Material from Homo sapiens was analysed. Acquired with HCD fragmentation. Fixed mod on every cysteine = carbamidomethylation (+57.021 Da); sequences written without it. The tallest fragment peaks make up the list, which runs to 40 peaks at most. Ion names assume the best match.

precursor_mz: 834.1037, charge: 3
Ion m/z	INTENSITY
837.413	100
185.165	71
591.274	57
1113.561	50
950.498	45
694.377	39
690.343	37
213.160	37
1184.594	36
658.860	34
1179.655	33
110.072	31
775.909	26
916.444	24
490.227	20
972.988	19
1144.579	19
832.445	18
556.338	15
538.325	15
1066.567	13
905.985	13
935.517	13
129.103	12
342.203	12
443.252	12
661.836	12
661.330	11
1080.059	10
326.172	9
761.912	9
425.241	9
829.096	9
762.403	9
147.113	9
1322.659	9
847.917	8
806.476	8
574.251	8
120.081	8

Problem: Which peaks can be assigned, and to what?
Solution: 110.072 (imm H), 120.081 (imm F), 129.103 (y1-H2O), 147.113 (y1), 185.165 (a2), 213.160 (b2), 342.203 (b3), 425.241 (b4-H2O), 443.252 (b4), 490.227 (y4), 538.325 (b5-H2O), 556.338 (b5), 574.251 (y5-NH3), 591.274 (y5), 658.860 (b11²⁺), 661.330 (y11²⁺), 661.836 (y11²⁺ 13C), 690.343 (y6), 694.377 (b12²⁺), 775.909 (b13²⁺), 806.476 (b7), 832.445 (b14²⁺), 837.413 (y7), 847.917 (y14²⁺), 905.985 (b15²⁺), 916.444 (y15²⁺), 935.517 (b8), 950.498 (y8), 972.988 (y16²⁺), 1066.567 (b9), 1080.059 (y18²⁺), 1113.561 (y9), 1144.579 (y19²⁺), 1179.655 (b10), 1184.594 (y10)

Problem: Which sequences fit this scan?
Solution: {"LVETLLHEMIHAYLFVTNNDK": "99%"}

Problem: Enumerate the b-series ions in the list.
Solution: b2, b3, b4, b5, b7, b8, b9, b10, b11, b12, b13, b14 and b15.

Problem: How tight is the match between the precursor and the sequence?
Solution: The calculated m/z is 834.1017, so the error is +2.4 ppm.

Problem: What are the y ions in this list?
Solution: y1, y4, y5, y6, y7, y8, y9, y10, y11, y14, y15, y16, y18 and y19.